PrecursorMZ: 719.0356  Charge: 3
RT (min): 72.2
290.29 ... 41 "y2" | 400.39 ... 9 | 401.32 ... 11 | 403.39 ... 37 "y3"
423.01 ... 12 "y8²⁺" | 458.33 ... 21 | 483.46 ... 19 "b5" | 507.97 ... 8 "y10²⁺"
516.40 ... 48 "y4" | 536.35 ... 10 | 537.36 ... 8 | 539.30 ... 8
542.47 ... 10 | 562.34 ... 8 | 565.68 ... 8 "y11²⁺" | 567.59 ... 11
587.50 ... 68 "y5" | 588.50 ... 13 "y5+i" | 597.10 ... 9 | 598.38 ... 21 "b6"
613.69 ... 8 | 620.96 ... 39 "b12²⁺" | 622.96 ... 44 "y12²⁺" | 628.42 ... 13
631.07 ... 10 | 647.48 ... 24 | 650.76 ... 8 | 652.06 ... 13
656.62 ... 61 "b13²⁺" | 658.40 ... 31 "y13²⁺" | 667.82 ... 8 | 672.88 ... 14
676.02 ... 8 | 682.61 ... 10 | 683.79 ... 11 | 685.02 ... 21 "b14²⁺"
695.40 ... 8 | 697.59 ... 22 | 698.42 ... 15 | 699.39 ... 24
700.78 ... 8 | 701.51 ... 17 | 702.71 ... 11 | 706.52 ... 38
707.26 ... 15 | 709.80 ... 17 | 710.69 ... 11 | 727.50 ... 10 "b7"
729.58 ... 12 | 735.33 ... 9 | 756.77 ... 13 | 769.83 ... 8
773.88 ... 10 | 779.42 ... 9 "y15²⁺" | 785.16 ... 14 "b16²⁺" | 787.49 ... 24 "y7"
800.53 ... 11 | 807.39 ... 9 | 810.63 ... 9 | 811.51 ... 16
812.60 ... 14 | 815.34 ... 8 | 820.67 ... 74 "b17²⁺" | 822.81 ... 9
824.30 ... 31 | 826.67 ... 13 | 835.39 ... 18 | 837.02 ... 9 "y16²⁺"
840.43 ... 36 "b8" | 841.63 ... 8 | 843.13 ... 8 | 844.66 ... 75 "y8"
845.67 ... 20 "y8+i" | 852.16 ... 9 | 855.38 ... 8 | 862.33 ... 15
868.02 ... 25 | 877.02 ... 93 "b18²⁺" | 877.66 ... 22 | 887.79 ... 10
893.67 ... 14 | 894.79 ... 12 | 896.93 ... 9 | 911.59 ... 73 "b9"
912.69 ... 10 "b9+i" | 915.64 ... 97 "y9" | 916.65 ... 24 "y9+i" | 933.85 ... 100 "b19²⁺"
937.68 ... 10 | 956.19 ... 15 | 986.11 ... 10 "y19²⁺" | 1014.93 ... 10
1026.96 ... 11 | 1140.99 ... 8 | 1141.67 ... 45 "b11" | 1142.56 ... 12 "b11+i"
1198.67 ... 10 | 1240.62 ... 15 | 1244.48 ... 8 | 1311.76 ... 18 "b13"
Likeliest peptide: ALINADELAN(deam)DVAGAEALLDR
Est. probability: 95%
Calculated monoisotopic mass: 2154.0804 Da; Error: +2.1 ppm; Source protein: Spectrin alpha chain, non-erythrocytic 1 (Sptan1, P16546); Organism: Mus musculus

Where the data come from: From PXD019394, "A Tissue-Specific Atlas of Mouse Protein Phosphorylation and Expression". This one is from Mus musculus. Recorded for this sample: run type: fraction series; material: brain; extract: whole proteome, in-gel tryptic digest; fraction: 2. Protein cleavage by trypsin. The spectra come from LTQ Orbitrap, and fragmentation was by CID. Fragment m/z values are accurate only to about 0.5.